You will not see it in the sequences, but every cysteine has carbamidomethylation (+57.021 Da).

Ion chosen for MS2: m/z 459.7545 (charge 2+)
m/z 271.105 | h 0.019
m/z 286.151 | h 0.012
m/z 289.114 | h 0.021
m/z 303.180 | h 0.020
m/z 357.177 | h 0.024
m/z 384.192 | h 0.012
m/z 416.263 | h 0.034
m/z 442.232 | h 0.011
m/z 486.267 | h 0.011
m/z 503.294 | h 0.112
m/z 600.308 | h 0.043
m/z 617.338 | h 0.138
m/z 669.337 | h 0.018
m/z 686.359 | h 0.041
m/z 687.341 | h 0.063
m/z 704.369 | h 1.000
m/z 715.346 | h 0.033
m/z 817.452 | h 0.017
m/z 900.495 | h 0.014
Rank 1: TISNSIQR [99%]
Mods: none
Calculated mass: 917.4930 Da
Matched intensity: 93%
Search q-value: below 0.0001
From protein: Small ribosomal subunit protein uS2 (rpsB, Q57CX7)
Fragment ions:
m/z 303.18: y2
m/z 416.26: y3
m/z 503.29: y4
m/z 617.34: y5
m/z 704.37: y6
m/z 817.45: y7
m/z 286.15: y2-NH3
m/z 486.27: y4-NH3
m/z 600.31: y5-NH3
m/z 686.36: y6-H2O
m/z 687.34: y6-NH3
m/z 271.11: int(SNS-H2O)
m/z 289.11: int(SNS)

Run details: Biological source: Brucella abortus. Recorded for this sample: material: cell lysate; extract: Strep-tag affinity pull-down of MpcA (MagStrep XT beads). Protease: trypsin. MS instrument: timsTOF Pro.